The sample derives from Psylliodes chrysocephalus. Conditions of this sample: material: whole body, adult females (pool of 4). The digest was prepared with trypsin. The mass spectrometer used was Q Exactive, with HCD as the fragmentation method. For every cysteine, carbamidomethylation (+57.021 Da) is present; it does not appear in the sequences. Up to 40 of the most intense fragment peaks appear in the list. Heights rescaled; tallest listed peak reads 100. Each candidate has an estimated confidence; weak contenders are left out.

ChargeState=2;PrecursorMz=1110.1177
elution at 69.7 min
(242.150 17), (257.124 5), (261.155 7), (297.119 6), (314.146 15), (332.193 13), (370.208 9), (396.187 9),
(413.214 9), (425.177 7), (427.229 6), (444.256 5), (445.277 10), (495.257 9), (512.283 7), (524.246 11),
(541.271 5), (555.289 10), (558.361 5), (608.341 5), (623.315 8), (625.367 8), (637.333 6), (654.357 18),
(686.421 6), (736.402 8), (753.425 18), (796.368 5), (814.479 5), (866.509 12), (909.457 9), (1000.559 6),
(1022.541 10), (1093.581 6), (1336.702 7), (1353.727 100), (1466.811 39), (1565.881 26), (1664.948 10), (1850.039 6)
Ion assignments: 261.155 (y2), 332.193 (y3), 445.277 (y4), 558.361 (y5), 686.421 (y6), 814.479 (y7), 1000.559 (y8), 1353.727 (y11), 1466.811 (y12), 1565.881 (y13), 1664.948 (y14), 1850.039 (y16), 242.150 (b2), 370.208 (b3), 427.229 (b4), 555.289 (b5), 654.357 (b6), 753.425 (b7), 866.509 (b8), 1336.702 (y11-17), 637.333 (b6-17), 736.402 (b7-17), 257.124 (internal-QQ), 314.146 (internal-QQG), 413.214 (internal-QGQV), 796.368 (internal-PQQWQQ)
Likeliest peptide: IQQGQVVLPQQWQQLLANK (firm)
Modifications: none | Elemental formula: C100H163N29O28 | Calculated monoisotopic mass: 2218.2222 Da | Error: -0.6 ppm | Matched intensity: 78% | Bonds covered: 14 of 18 | From protein: Uncharacterized protein (PSYICH_LOCUS1829, A0A9P0CFR6) | Position in protein: 496-514 | Species: Psylliodes chrysocephalus